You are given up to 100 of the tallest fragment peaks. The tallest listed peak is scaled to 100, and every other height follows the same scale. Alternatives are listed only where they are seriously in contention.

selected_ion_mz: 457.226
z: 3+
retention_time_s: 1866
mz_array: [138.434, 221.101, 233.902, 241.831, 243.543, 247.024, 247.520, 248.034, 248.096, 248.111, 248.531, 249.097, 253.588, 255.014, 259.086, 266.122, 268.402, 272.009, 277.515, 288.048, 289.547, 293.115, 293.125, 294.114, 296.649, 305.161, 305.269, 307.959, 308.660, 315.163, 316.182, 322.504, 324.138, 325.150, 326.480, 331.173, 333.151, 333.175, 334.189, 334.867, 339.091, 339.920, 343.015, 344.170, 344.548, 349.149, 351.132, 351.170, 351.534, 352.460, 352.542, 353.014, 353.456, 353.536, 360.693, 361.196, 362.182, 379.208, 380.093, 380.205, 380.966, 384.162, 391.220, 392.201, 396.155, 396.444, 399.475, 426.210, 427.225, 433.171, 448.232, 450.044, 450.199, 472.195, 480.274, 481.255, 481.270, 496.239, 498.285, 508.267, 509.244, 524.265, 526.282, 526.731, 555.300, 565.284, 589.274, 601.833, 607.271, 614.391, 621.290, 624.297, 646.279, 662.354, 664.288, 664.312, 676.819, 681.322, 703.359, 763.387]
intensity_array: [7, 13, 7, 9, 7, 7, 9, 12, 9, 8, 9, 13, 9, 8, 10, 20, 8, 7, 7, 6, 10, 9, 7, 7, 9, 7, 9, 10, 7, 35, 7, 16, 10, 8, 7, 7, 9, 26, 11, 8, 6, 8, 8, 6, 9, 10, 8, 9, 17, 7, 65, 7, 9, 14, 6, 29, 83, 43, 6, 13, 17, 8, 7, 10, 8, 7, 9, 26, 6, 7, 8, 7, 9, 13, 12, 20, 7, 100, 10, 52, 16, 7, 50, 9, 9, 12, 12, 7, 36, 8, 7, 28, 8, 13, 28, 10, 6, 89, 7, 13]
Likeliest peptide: QHLFYGQYEGK
Match probability: 99%
PTMs: none
Intensity explained: 46%
Cleavages seen: 8 of 10
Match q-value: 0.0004
Protein: Importin-9 (IPO9, Q96P70)
Residues: 847-857
Species: Homo sapiens
Order taken from the database: E9-K11
Annotated peaks:
- b2-H2O, 248.111
- b2-NH3, 249.097
- b2, 266.122
- y3-H2O, 315.163
- y3, 333.175
- int YGQ, 349.149
- b3-H2O, 361.196
- b3-NH3, 362.182
- b3, 379.208
- y4, 496.239
- a4, 498.285
- b4-H2O, 508.267
- b4-NH3, 509.244
- b4, 526.282
- y5-NH3, 607.271
- y10 2+, 621.290
- y5, 624.297
- y6-NH3, 664.288
- y6, 681.322

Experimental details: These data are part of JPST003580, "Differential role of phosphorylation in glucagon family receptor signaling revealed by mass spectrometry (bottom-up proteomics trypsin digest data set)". Biological source: Homo sapiens. The study asks which C-terminal tail residues of glucagon-family class B1 GPCRs (GCGR, GIPR, GLP-1R) become phosphorylated after agonist stimulation. In this bottom-up dataset, HEK293-derived cells transiently expressing FLAG-tagged GCGR or GIPR were stimulated for 10 min with 1 µM native peptide agonist or DMSO vehicle. In a further GCGR experiment, cells were treated with a biotinylated agonist or antagonist and the receptor was enriched on streptavidin. Receptors were immunoprecipitated or enriched and digested with trypsin for phosphopeptide quantification. Sample conditions: strain: FreeStyle 293-F; material: cells; treatment: vehicle (DMSO); time: 10 min. Proteolysis: trypsin.